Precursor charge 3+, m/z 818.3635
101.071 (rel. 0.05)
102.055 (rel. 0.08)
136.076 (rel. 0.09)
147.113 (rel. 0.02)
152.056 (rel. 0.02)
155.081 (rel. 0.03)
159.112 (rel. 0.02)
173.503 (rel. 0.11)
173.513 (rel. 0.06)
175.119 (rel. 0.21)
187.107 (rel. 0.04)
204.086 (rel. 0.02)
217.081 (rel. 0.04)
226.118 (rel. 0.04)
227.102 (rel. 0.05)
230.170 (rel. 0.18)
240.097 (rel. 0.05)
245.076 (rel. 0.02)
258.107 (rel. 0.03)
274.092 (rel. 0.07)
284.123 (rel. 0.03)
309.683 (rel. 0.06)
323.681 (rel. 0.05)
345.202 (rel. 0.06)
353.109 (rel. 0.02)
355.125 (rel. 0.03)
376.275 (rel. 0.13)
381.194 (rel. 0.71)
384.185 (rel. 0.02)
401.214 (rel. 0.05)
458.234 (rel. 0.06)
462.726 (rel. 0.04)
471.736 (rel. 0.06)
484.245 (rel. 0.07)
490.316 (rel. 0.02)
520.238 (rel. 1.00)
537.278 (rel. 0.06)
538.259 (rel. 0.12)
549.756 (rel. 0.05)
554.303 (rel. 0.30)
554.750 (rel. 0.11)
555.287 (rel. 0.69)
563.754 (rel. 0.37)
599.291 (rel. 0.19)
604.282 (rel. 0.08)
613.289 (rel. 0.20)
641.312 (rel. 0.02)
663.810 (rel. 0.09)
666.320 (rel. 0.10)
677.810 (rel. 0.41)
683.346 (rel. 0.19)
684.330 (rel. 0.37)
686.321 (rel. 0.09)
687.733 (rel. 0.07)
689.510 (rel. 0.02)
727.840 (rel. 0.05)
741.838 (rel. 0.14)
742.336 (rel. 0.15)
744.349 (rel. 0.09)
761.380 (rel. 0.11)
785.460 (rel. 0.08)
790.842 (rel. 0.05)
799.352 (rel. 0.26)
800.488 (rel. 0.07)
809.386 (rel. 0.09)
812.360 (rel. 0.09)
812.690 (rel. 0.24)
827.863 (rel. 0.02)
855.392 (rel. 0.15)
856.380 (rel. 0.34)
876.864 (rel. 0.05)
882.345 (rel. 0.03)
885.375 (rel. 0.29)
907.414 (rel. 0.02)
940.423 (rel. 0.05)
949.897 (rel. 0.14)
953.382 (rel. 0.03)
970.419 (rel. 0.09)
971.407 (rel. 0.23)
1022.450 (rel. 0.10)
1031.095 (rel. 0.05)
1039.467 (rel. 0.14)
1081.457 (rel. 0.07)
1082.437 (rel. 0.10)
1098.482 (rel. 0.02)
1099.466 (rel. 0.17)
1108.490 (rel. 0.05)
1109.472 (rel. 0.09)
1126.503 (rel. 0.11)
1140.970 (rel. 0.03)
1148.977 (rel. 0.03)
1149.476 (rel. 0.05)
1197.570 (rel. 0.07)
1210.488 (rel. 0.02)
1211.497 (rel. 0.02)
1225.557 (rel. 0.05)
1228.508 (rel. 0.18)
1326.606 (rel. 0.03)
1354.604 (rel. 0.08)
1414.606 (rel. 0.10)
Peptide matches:
  (tmt)-MREDYDSVEQDGDEPGPQ(deam)R - 0.98
Chemical formula: C97[13C]4H154N27[15N]O41S; Calculated monoisotopic mass: 2452.0652 Da; Bond coverage: 15 of 18; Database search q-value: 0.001; Observed mass: 2452.069 Da; Residues whose order the peaks leave open: M1-E3, P17-Q18
Explained peaks: 101.071 [imm. Q] | 102.055 [imm. E] | 136.076 [imm. Y] | 155.081 [int(PG)] | 159.112 [int(SV-CO)] | 175.119 [y1] | 187.107 [int(SV)] | 217.081 [int(ED-CO)] | 227.102 [int(EP)] | 230.170 [intact tag] | 240.097 [int(EQ-H2O)] | 245.076 [int(ED)] | 258.107 [int(EQ)] | 284.123 [int(EPG)] | 323.681 [b3++] | 381.194 [b4++] | 384.185 [y3-NH3] | 401.214 [y3] | 458.234 [y4] | 462.726 [b5++] | 520.238 [b6++] | 538.259 [y5-NH3] | 554.750 [b7-H2O++] | 555.287 [y5] | 563.754 [b7++] | 604.282 [b8-H2O++] | 613.289 [b8++] | 666.320 [y6-H2O] | 677.810 [b9++] | 684.330 [y6] | 741.838 [b10++] | 742.336 [b10++ 13C] | 744.349 [b4-NH3] | 761.380 [b4] | 790.842 [b11-NH3++] | 799.352 [y7] | 812.360 [p-H2O+++] | 812.690 [p-NH3+++] | 827.863 [b12++] | 856.380 [y8] | 876.864 [b13-NH3++] | 885.375 [b13++] | 907.414 [b5-NH3] | 949.897 [b14++] | 971.407 [y9] | 1022.450 [b6-NH3] | 1039.467 [b6] | 1081.457 [y10-H2O] | 1082.437 [y10-NH3] | 1099.466 [y10] | 1108.490 [b7-H2O] | 1109.472 [b7-NH3] | 1126.503 [b7] | 1210.488 [y11-H2O] | 1211.497 [y11-H2O 13C] | 1228.508 [y11] | 1354.604 [b9] | 1414.606 [y13]

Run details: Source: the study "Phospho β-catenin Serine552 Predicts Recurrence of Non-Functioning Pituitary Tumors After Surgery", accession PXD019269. Species sampled: Homo sapiens. Phosphoproteomic comparison of non-functioning pituitary neuroendocrine tumours grouped as non-invasive/non-recurrent, invasive and recurrent, aiming to find phosphorylation markers of recurrence after surgery. Tumour lysates were pooled per subgroup, TMT 4-plex labelled, combined, fractionated into 12 fractions and each fraction run in duplicate. Conditions of this sample: material: pituitary tumour tissue; clinical group: non-functioning pituitary tumour; extract: TiO2 phosphopeptide enrichment; tmt channels: non-invasive/non-recurrent (126), invasive (127, 129), recurrent (130); fraction: bRPLC fraction 2. Protease: trypsin. Measured on LTQ Orbitrap (HCD).